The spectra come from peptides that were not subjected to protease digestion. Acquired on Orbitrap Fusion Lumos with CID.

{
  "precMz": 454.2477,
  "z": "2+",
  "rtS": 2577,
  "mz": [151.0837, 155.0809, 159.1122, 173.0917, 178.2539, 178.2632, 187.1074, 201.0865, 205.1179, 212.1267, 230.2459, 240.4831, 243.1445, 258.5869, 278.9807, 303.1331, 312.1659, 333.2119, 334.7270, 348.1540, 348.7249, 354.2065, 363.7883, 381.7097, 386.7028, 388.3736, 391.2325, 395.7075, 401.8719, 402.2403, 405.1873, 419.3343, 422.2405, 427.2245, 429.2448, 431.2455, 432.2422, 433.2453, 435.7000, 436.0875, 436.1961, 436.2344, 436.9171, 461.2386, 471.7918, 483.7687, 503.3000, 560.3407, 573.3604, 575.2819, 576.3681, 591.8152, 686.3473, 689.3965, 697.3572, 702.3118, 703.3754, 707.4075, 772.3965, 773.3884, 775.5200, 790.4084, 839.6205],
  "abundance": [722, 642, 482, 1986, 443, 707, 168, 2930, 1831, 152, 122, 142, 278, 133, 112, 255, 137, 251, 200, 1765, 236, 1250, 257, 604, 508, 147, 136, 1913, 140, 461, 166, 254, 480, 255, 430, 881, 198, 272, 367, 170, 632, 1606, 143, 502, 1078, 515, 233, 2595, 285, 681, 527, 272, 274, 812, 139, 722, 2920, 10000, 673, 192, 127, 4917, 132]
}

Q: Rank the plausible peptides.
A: AEFLNKSV, 0.99

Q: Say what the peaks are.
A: 707.4075 = y6, 790.4084 = b7, 201.0865 = b2, 703.3754 = b6, 560.3407 = y5, 173.0917 = a2, 395.7075 = b7++, 205.1179 = y2, 348.1540 = b3, 354.2065 = y6++, 689.3965 = y6-H2O, 575.2819 = b5, 772.3965 = b7-H2O, 386.7028 = b7-H2O++, 461.2386 = b4, 429.2448 = y4-H2O, 243.1445 = int NK, 686.3473 = b6-NH3, 433.2453 = a4, 333.2119 = y3, 503.3000 = int FLNK, 773.3884 = b7-NH3, 187.1074 = y2-H2O